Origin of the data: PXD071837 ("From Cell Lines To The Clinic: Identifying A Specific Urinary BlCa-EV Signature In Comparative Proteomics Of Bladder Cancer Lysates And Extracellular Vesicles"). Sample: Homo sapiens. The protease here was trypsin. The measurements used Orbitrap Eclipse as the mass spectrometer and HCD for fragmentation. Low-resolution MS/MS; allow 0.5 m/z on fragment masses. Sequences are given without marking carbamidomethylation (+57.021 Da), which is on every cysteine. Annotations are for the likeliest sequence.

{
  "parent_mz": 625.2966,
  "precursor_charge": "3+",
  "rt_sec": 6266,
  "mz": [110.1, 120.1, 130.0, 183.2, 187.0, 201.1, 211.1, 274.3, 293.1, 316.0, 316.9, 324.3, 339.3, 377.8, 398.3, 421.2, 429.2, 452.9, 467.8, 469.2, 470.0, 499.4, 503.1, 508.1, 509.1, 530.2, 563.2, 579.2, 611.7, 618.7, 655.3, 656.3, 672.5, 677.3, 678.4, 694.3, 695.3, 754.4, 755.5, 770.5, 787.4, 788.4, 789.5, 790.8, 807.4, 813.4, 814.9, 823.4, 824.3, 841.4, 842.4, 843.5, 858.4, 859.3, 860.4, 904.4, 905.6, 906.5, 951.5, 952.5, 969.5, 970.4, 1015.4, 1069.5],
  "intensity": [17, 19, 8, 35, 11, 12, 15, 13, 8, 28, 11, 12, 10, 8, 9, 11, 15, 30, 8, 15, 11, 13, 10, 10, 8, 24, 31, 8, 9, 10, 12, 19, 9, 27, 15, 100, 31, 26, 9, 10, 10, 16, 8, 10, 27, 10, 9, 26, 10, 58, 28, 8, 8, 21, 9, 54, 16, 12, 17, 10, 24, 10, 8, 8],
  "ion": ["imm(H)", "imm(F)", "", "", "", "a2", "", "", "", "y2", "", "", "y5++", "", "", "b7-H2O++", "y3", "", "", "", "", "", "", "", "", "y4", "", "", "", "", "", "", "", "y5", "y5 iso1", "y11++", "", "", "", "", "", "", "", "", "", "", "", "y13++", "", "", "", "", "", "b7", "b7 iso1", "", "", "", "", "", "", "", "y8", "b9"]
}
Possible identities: {"EVQMHSFPLQFTLHC": "confident"}
Mods: only the fixed ones
Formula: C84H124N22O23S2
Monoisotopic mass: 1872.8651 Da
Precursor error: +1.5 ppm
Backbone bonds with an ion: 8 of 14
From protein: Leucine-rich PPR motif-containing protein, mitochondrial (LRPPRC, P42704)
Species: Homo sapiens
Specificity: one end was not made by the enzyme